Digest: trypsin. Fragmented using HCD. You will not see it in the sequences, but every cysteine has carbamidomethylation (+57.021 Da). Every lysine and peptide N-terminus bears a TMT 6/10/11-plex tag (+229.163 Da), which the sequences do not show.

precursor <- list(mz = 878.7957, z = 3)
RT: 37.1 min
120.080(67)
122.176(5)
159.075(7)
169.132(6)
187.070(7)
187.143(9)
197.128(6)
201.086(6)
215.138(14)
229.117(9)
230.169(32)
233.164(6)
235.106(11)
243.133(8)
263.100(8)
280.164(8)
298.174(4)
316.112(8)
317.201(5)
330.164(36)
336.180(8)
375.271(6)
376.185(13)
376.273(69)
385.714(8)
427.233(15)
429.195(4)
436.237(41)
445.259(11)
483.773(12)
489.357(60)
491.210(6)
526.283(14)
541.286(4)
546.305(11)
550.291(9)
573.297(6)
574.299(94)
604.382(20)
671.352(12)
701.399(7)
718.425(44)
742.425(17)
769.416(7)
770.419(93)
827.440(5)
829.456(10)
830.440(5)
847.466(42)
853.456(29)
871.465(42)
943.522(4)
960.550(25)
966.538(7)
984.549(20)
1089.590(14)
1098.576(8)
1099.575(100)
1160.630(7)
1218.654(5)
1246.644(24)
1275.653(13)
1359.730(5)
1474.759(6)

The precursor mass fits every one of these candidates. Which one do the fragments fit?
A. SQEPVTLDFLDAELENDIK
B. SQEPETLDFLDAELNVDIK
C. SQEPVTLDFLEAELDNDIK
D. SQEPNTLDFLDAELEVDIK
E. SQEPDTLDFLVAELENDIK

The answer is A. Match counts for b and y ions: 20 for A, 7 for B, 15 for C, 7 for D and 13 for E.

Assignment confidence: high
Peak assignments: 120.080 -> F immonium; 159.075 -> internal DA-CO; 169.132 -> internal PV-CO; 187.070 -> internal DA; 187.143 -> internal TL-CO; 197.128 -> internal PV; 201.086 -> internal AE; 215.138 -> internal TL; 229.117 -> internal LD; 230.169 -> tag ion; 235.106 -> internal DF-CO; 243.133 -> internal EL; 263.100 -> internal DF; 280.164 -> internal PVT-H2O; 298.174 -> internal PVT; 316.112 -> internal DAE; 317.201 -> b1; 330.164 -> internal TLD; 376.185 -> internal LDF; 376.273 -> y1; 429.195 -> internal LDAE; 445.259 -> b2; 489.357 -> y2; 491.210 -> internal DFLD; 526.283 -> internal PVTLD; 546.305 -> a3; 574.299 -> b3; 604.382 -> y3; 671.352 -> b4; 701.399 -> y4-NH3; 718.425 -> y4; 742.425 -> a5; 770.419 -> b5; 829.456 -> y5-H2O; 830.440 -> y5-NH3; 847.466 -> y5; 853.456 -> b6-H2O; 871.465 -> b6; 943.522 -> y6-NH3; 960.550 -> y6; 966.538 -> b7-H2O; 984.549 -> b7; 1089.590 -> y7; 1099.575 -> b8; 1160.630 -> y8; 1218.654 -> a9; 1246.644 -> b9; 1275.653 -> y9; 1359.730 -> b10; 1474.759 -> b11